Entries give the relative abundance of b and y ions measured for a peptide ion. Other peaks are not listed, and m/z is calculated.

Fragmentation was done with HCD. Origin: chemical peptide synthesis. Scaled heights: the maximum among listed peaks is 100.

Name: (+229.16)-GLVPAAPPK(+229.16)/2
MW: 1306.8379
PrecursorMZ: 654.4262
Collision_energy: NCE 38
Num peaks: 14
287.192 17 b1
376.276 40 y1
400.276 88 b2
405.258 1 y6^2
473.328 22 y2
499.344 85 b3
570.381 100 y3
596.397 2 b4
641.418 18 y4
667.434 19 b5
712.456 4 y5
738.471 24 b6
809.508 41 y6
908.577 3 y7

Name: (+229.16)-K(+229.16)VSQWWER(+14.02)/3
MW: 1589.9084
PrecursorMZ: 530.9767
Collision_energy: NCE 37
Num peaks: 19
189.135 100 y1
294.218 23 b1^2
318.177 5 y2
343.752 10 b2^2
387.268 20 b3^2
451.297 46 b4^2
504.257 11 y3
544.337 44 b5^2
587.428 5 b1
637.377 16 b6^2
686.497 2 b2
690.336 12 y4
701.898 18 b7^2
773.529 2 b3
818.394 5 y5
901.587 7 b4
905.426 13 y6
1004.495 9 y7
1087.666 3 b5

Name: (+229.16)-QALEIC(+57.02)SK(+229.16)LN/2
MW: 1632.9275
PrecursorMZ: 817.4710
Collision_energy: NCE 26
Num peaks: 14
358.229 25 b1
429.266 21 b2
542.350 15 b3
671.393 22 b4
690.435 6 y4
694.902 41 b8^2
751.444 100 b9^2
784.477 14 b5
850.465 17 y5
963.549 16 y6
1031.539 4 b7
1092.592 13 y7
1205.676 9 y8
1276.713 11 y9

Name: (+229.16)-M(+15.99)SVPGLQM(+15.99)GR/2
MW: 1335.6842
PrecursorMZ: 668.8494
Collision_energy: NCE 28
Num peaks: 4
377.206 33 b1
563.306 100 b3
660.359 33 b4
774.393 33 y7

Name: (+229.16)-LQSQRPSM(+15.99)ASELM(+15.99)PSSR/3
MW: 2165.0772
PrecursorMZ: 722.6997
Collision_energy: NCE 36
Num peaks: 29
175.119 67 y1
223.622 1 y4^2
262.151 15 y2
343.254 51 b1
349.183 2 y3
421.756 100 b5^2
446.236 64 y4
471.313 44 b2
513.798 8 b7^2
558.345 22 b3
587.316 8 b8^2
593.271 7 y5
622.835 9 b9^2
662.797 2 y12^2
666.351 24 b10^2
686.403 33 b4
706.355 13 y6
730.872 52 b11^2
787.414 39 b12^2
835.398 10 y7
842.505 7 b5
860.932 15 b13^2
909.458 2 b14^2
922.430 13 y8
952.974 8 b15^2
993.467 13 y9
996.490 3 b16^2
1244.662 3 b9
1324.587 2 y12